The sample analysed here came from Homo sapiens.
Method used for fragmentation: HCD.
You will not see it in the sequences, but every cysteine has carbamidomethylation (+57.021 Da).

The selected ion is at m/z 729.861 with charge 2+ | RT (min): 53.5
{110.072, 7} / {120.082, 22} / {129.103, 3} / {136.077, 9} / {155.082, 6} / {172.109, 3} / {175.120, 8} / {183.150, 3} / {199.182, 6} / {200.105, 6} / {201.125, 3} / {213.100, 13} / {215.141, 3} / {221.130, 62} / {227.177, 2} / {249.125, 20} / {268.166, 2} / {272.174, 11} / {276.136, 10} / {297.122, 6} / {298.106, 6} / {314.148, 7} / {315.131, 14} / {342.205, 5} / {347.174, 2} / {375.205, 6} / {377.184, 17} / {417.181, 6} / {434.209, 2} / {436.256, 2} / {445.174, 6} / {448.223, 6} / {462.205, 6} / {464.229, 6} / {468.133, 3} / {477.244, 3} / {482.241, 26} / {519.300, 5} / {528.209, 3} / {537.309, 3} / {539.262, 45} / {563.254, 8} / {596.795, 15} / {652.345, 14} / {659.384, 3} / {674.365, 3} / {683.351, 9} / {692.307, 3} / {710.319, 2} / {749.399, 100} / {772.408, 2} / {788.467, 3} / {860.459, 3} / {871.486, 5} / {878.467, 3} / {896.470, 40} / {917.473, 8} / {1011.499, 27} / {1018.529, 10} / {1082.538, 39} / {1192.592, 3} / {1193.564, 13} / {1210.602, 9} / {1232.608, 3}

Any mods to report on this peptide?
No, none to report.

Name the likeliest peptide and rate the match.
TFQADFPLGPATHG
Certainty: 99%

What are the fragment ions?
  110.072 imm. H
  120.082 imm. F
  155.082 GP internal
  172.109 QA-CO internal
  200.105 QA internal
  213.100 y2
  221.130 a2
  249.125 b2
  268.166 PLG internal
  276.136 FQ internal
  314.148 y3
  315.131 QAD internal
  347.174 FQA internal
  375.205 y8²⁺
  377.184 b3
  436.256 PLGPA internal
  448.223 b4
  462.205 FQAD internal
  464.229 y5-H2O
  482.241 y5
  537.309 PLGPAT internal
  539.262 y6
  563.254 b5
  596.795 y12-H2O²⁺
  652.345 y7
  692.307 b6-H2O
  710.319 b6
  749.399 y8
  878.467 y9-H2O
  896.470 y9
  1011.499 y10
  1082.538 y11
  1192.592 y12-H2O
  1193.564 y12-NH3
  1210.602 y12